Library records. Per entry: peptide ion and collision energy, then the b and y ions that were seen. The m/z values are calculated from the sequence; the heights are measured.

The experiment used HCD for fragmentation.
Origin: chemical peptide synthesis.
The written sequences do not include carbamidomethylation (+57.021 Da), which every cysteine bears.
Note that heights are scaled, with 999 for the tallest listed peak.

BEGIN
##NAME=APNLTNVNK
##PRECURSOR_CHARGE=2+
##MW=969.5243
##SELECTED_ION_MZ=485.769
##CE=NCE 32
• 147.113 / 139 = y1
• 169.097 / 220 = b2
• 261.156 / 311 = y2
• 283.140 / 115 = b3
• 288.161 / 3 = y5++
• 344.703 / 7 = y6++
• 360.224 / 95 = y3
• 396.224 / 53 = b4
• 401.725 / 6 = y7++
• 450.251 / 999 = y8++
• 474.267 / 153 = y4
• 497.272 / 26 = b5
• 575.315 / 364 = y5
• 611.315 / 23 = b6
• 688.399 / 226 = y6
• 710.383 / 15 = b7
• 802.442 / 375 = y7
• 824.426 / 4 = b8
• 899.495 / 36 = y8
END

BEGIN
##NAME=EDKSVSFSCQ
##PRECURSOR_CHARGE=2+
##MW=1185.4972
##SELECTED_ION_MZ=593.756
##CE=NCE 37
• 147.076 / 999 = y1
• 307.107 / 646 = y2
• 373.172 / 79 = b3
• 394.139 / 124 = y3
• 460.204 / 147 = b4
• 529.235 / 54 = y9++
• 559.272 / 73 = b5
• 646.304 / 60 = b6
• 727.308 / 15 = y6
• 793.373 / 34 = b7
• 880.405 / 21 = b8
• 942.435 / 16 = y8
END

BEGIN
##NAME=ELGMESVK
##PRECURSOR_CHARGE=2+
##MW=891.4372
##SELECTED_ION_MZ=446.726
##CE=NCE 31
• 147.113 / 999 = y1
• 243.134 / 145 = b2
• 246.181 / 265 = y2
• 333.213 / 410 = y3
• 462.256 / 677 = y4
• 593.296 / 139 = y5
END

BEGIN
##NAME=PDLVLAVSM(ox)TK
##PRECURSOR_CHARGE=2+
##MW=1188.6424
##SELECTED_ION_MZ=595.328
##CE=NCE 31
• 147.113 / 320 = y1
• 213.087 / 759 = b2
• 326.171 / 999 = b3
• 395.196 / 53 = y3
• 425.239 / 340 = b4
• 482.228 / 254 = y4
• 538.324 / 160 = b5
• 581.296 / 229 = y5
• 609.361 / 102 = b6
• 652.333 / 439 = y6
• 765.417 / 716 = y7
• 864.486 / 262 = y8
• 977.570 / 132 = y9
• 1092.597 / 119 = y10
END

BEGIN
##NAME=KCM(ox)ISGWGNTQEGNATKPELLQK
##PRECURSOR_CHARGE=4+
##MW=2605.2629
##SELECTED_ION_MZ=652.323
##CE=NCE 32
• 147.113 / 235 = y1
• 275.171 / 238 = y2
• 289.133 / 63 = b2
• 318.646 / 78 = b5++
• 347.157 / 32 = b6++
• 364.221 / 179 = y6++
• 388.255 / 161 = y3
• 428.269 / 43 = y7++
• 436.168 / 148 = b3
• 440.196 / 66 = b7++
• 468.707 / 79 = b8++
• 478.792 / 43 = y8++
• 501.340 / 151 = y4
• 514.311 / 61 = y9++
• 519.614 / 55 = y14+++
• 525.728 / 24 = b9++
• 549.252 / 274 = b4
• 576.252 / 206 = b10++
• 599.843 / 462 = y11++
• 636.284 / 195 = b5
• 638.662 / 24 = y17+++
• 664.364 / 716 = y12++
• 693.306 / 592 = b6
• 727.435 / 999 = y6
• 778.918 / 413 = y14++
• 835.939 / 142 = y15++
• 855.530 / 125 = y7
• 864.450 / 308 = y16++
• 879.385 / 270 = b7
• 936.407 / 211 = b8
• 956.578 / 146 = y8
• 986.000 / 28 = y18++
• 1027.615 / 74 = y9
• 1050.450 / 122 = b9
• 1141.658 / 27 = y10
• 1198.679 / 126 = y11
• 1327.722 / 55 = y12
END

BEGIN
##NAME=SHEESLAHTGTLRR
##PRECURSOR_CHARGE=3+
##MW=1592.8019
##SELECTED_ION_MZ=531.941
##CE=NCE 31
• 175.119 / 84 = y1
• 225.098 / 416 = b2
• 354.141 / 77 = b3
• 420.744 / 21 = y7++
• 446.201 / 12 = b8++
• 456.262 / 19 = y8++
• 556.320 / 136 = y10++
• 602.373 / 13 = y5
• 620.841 / 305 = y11++
• 685.363 / 999 = y12++
• 703.421 / 18 = y6
• 710.352 / 21 = b13++
• 753.892 / 16 = y13++
END

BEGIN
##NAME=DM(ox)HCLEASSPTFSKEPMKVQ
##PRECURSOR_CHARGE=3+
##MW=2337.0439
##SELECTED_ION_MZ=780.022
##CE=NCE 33
• 147.076 / 999 = y1
• 246.145 / 363 = y2
• 263.070 / 63 = b2
• 374.240 / 210 = y3
• 400.129 / 165 = b3
• 401.647 / 49 = b6++
• 430.239 / 50 = y7++
• 437.165 / 45 = b7++
• 473.755 / 44 = y8++
• 505.280 / 39 = y4
• 547.289 / 58 = y9++
• 560.159 / 187 = b4
• 602.333 / 514 = y5
• 646.339 / 120 = y11++
• 673.243 / 129 = b5
• 689.855 / 35 = y12++
• 731.376 / 138 = y6
• 733.371 / 62 = y13++
• 768.890 / 35 = y14++
• 802.286 / 166 = b6
• 833.411 / 37 = y15++
• 859.471 / 100 = y7
• 868.866 / 39 = b15++
• 873.323 / 141 = b7
• 946.503 / 123 = y8
• 960.355 / 38 = b8
• 1047.387 / 53 = b9
• 1093.571 / 49 = y9
• 1291.672 / 47 = y11
END

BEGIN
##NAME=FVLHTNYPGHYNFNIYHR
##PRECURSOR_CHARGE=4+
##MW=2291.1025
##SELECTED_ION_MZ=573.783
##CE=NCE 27
• 156.593 / 27 = y2++
• 175.119 / 161 = y1
• 238.124 / 116 = y3++
• 247.144 / 329 = b2
• 294.666 / 107 = y4++
• 312.178 / 325 = y2
• 351.688 / 50 = y5++
• 356.692 / 29 = b6++
• 360.228 / 31 = b3
• 421.872 / 41 = y9+++
• 425.222 / 46 = y6++
• 438.224 / 23 = b7++
• 473.230 / 127 = y11+++
• 475.241 / 999 = y3
• 481.898 / 36 = b12+++
• 482.243 / 37 = y7++
• 497.287 / 61 = b4
• 527.585 / 27 = y12+++
• 563.775 / 99 = y8++
• 568.935 / 58 = b14+++
• 583.791 / 62 = b10++
• 588.325 / 264 = y4
• 599.281 / 110 = y14+++
• 632.305 / 130 = y9++
• 644.968 / 384 = y15+++
• 660.815 / 103 = y10++
• 665.322 / 169 = b11++
• 682.662 / 404 = y16+++
• 702.368 / 152 = y5
• 709.342 / 557 = y11++
• 712.378 / 141 = b6
• 715.685 / 102 = y17+++
• 722.344 / 354 = b12++
• 790.873 / 54 = y12++
• 795.878 / 340 = b13++
• 847.895 / 24 = y13++
• 849.437 / 44 = y6
• 852.900 / 596 = b14++
• 875.441 / 143 = b7
• 898.419 / 207 = y14++
• 909.442 / 92 = b15++
• 963.480 / 63 = y7
• 1029.515 / 37 = b9
• 1126.543 / 47 = y8
END

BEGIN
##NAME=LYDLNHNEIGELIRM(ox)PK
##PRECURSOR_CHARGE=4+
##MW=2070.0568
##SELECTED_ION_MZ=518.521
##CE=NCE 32
• 147.113 / 594 = y1
• 244.166 / 85 = y2
• 277.155 / 102 = b2
• 387.239 / 79 = y6++
• 391.201 / 116 = y3
• 392.182 / 32 = b3
• 480.271 / 157 = y8++
• 484.926 / 160 = y12+++
• 500.230 / 28 = b8++
• 522.940 / 203 = y13+++
• 536.813 / 103 = y9++
• 547.302 / 101 = y4
• 560.635 / 175 = y14+++
• 560.962 / 212 = b14+++
• 598.977 / 999 = y15+++
• 601.334 / 36 = y10++
• 642.324 / 33 = b16+++
• 653.332 / 812 = y16+++
• 658.356 / 277 = y11++
• 660.386 / 93 = y5
• 726.885 / 235 = y12++
• 773.470 / 31 = y6
• 783.906 / 192 = y13++
• 840.448 / 90 = y14++
• 840.939 / 106 = b14++
• 897.962 / 34 = y15++
• 959.534 / 274 = y8
END

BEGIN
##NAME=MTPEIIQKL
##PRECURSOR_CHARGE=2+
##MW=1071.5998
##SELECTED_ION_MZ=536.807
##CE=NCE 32
• 132.102 / 58 = y1
• 233.095 / 271 = b2
• 260.197 / 192 = y2
• 388.255 / 116 = y3
• 420.763 / 999 = y7++
• 471.287 / 38 = y8++
• 501.340 / 159 = y4
• 572.275 / 19 = b5
• 614.424 / 233 = y5
• 743.466 / 153 = y6
• 840.519 / 612 = y7
• 941.567 / 43 = y8
END

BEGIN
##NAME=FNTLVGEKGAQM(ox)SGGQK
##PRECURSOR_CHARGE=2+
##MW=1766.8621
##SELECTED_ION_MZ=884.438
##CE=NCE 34
• 147.113 / 133 = y1
• 262.119 / 740 = b2
• 275.171 / 74 = y2
• 332.193 / 96 = y3
• 363.166 / 999 = b3
• 389.214 / 175 = y4
• 476.246 / 399 = y5
• 476.250 / 399 = b4
• 575.319 / 49 = b5
• 597.283 / 115 = y12++
• 623.282 / 97 = y6
• 646.817 / 105 = y13++
• 646.819 / 105 = b12++
• 703.359 / 73 = y14++
• 751.340 / 39 = y7
• 753.883 / 117 = y15++
• 810.904 / 46 = y16++
• 822.377 / 74 = y8
• 879.399 / 334 = y9
• 946.499 / 40 = b9
• 1007.494 / 188 = y10
• 1017.536 / 62 = b10
• 1136.536 / 75 = y11
• 1145.595 / 68 = b11
• 1193.558 / 583 = y12
• 1292.626 / 296 = y13
• 1292.630 / 296 = b12
• 1405.710 / 48 = y14
• 1506.758 / 54 = y15
END

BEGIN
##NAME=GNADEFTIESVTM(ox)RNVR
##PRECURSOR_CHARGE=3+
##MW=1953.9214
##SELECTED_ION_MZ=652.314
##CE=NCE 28
• 172.072 / 526 = b2
• 175.119 / 49 = y1
• 243.109 / 164 = b3
• 358.136 / 72 = b4
• 388.230 / 12 = y3
• 487.178 / 22 = b5
• 489.761 / 86 = y8++
• 554.282 / 209 = y9++
• 610.824 / 257 = y10++
• 661.348 / 771 = y11++
• 734.882 / 995 = y12++
• 799.404 / 739 = y13++
• 856.917 / 999 = y14++
• 892.436 / 962 = y15++
END